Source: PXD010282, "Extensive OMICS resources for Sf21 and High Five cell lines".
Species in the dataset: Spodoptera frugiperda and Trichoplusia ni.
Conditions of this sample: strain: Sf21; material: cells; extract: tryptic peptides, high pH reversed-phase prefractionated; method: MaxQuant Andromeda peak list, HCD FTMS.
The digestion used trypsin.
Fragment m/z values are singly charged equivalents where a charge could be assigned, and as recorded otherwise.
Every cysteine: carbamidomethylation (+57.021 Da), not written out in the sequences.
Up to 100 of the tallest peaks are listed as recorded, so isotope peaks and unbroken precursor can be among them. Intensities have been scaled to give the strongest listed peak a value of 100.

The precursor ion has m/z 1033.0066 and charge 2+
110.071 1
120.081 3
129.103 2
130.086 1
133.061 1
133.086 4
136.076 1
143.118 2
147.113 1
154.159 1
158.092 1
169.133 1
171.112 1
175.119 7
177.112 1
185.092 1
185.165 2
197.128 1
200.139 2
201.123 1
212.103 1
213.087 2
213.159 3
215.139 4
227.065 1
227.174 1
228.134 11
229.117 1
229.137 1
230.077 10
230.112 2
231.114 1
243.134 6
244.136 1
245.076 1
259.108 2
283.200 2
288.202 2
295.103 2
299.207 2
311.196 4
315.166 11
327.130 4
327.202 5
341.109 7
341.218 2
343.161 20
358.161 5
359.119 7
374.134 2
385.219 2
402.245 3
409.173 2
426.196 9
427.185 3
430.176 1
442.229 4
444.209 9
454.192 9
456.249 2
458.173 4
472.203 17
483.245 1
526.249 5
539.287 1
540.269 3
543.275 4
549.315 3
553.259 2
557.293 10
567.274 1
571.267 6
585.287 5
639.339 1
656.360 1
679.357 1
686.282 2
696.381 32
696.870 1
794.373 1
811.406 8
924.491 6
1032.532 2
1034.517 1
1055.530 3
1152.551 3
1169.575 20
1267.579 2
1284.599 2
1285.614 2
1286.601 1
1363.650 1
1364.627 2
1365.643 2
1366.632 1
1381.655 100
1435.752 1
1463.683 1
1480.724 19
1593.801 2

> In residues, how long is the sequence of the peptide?
It has 18 residues.

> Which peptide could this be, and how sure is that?
IEDGGIVPDNMIDFFNLR
P(correct): 0.99

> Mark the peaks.
120.08 is immonium F, 143.12 is int GI-CO, 158.09 is y1-NH3, 169.13 is int VP-CO, 171.11 is int GI, 175.12 is y1, 185.09 is int PD-CO, 185.17 is int IV-CO, 197.13 is int VP, 200.14 is int NL-CO, 201.12 is int ID-CO, 213.09 is int PD, 213.16 is int IV, 215.14 is a2, 227.07 is int ED-H2O, 228.13 is int NL, 229.12 is int ID, 229.14 is int NL+i, 230.08 is int DN, 243.13 is b2, 244.14 is b2+i, 245.08 is int ED, 288.20 is y2, 327.13 is int PDN, 327.20 is int GGIV, 343.16 is int DGGI, 358.16 is b3, 359.12 is int EDGG, 385.22 is y3-NH3, 402.25 is y3, 426.20 is int VPDN, 444.21 is a5, 454.19 is b5-H2O, 472.20 is b5, 549.32 is y4, 557.29 is a6, 567.27 is b6-H2O, 585.29 is b6, 679.36 is y5-NH3, 686.28 is int PDNMID, 696.38 is y5, 811.41 is y6, 924.49 is y7, 1055.53 is y8, 1152.55 is y9-NH3, 1169.58 is y9, 1267.58 is y10-NH3, 1284.60 is y10, 1363.65 is y11-H2O, 1364.63 is y11-NH3, 1381.66 is y11, 1463.68 is y12-NH3, 1480.72 is y12, 1593.80 is y13

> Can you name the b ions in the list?
b2, b3, b5 and b6.

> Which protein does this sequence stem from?
ATPase H(+)-transporting accessory protein 2 (LOC118270025, A0A9R0D611, Spodoptera frugiperda), residues 197 to 214 (other genes whose proteins hold it: 1).